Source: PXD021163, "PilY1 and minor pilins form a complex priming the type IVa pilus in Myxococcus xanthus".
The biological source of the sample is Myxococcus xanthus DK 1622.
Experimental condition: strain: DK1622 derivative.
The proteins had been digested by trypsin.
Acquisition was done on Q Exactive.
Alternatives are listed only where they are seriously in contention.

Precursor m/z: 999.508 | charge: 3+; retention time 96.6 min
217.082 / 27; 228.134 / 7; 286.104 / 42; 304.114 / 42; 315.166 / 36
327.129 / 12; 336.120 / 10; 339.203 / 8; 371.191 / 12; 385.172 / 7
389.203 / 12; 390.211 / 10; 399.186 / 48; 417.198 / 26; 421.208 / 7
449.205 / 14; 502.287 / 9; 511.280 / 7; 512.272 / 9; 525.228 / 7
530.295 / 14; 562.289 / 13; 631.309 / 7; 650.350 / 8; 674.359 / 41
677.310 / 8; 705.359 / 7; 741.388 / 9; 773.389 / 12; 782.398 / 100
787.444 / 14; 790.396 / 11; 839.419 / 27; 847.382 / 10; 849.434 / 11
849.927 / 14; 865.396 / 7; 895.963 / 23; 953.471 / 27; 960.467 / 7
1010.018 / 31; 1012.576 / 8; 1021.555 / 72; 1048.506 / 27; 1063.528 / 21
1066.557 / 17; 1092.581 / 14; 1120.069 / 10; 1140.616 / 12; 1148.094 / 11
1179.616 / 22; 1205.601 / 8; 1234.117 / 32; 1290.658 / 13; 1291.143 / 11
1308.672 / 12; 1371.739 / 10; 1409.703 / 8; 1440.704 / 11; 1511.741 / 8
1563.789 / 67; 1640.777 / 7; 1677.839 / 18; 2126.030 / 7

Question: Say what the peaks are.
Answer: 782.398 -> y16++, 1021.555 -> y10, 1563.789 -> y16, 399.186 -> b4-H2O, 304.114 -> b3, 286.104 -> b3-H2O, 674.359 -> y7, 1234.117 -> b24++, 1010.018 -> y20++, 953.471 -> y19++, 217.082 -> b2, 839.419 -> y17++, 417.198 -> b4, 895.963 -> y18++, 1179.616 -> y12, 1677.839 -> y17, 1066.557 -> y21++, 787.444 -> y8, 1092.581 -> y11, 449.205 -> int. LGDY, 1290.658 -> y25++, 389.203 -> a4, 1308.672 -> y13, 773.389 -> y16-H2O++, 1148.094 -> y22++, 336.120 -> int. GDY, 847.382 -> b8-H2O, 512.272 -> b5-H2O, 1409.703 -> y14, 1205.601 -> y23++, 511.280 -> y10++, 705.359 -> y14++, 385.172 -> int. PGTE, 228.134 -> int. LN, 960.467 -> b9-H2O, 865.396 -> b8

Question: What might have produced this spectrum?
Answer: SESLLGDYLLDLNPGTESAPHLGSGGQIR
Reliability: 99%
Probable second peptide in the scan: SNLVGMGVLPLQFEAGQDAQSLGLTGHEK (3+, m/z 999.51): 315.166 -> b3, 741.388 -> y7, 1440.704 -> y14, 1511.741 -> y15